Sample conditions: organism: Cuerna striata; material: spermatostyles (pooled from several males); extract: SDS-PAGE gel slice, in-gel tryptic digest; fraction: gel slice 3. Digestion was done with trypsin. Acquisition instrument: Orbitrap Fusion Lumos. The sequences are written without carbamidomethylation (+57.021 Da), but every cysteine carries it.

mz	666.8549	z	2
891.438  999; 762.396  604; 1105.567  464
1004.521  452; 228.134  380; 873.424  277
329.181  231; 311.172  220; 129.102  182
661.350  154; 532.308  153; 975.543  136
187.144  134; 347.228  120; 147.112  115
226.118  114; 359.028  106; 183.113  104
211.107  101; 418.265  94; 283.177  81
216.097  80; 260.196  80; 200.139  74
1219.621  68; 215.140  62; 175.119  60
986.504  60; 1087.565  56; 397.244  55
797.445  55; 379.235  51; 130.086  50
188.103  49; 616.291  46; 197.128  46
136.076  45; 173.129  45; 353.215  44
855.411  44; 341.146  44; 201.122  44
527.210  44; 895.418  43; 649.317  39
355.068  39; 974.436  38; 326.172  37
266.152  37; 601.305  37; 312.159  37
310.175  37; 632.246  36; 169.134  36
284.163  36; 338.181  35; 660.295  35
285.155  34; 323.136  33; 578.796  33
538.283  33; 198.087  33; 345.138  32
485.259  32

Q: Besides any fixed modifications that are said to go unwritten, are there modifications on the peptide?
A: Modifications to report: none.

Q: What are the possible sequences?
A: {"LNTLETENASLK": 0.99}

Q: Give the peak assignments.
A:
129.102,y1-H2O
130.086,y1-NH3
147.112,y1
173.129,int SL-CO
183.113,int SL-H2O
187.144,int TL-CO
188.103,int NT-CO
197.128,int TL-H2O
198.087,int NT-H2O
200.139,a2
201.122,int SL
211.107,b2-NH3
215.140,int TL
216.097,int NT
228.134,b2
260.196,y2
311.172,b3-H2O
329.181,b3
345.138,int TEN
347.228,y3
418.265,y4
532.308,y5
601.305,y11-H2O^2
661.350,y6
762.396,y7
873.424,y8-H2O
891.438,y8
986.504,y9-H2O
1004.521,y9
1087.565,y10-H2O
1105.567,y10
1219.621,y11

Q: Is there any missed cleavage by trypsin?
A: Zero.

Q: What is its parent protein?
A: Translation elongation factor EF1B beta/delta subunit guanine nucleotide exchange domain-containing protein (g.22913, A0A1B6ELR4, Cuerna arida), residues 140 to 151; number of other genes with the same peptide: 2.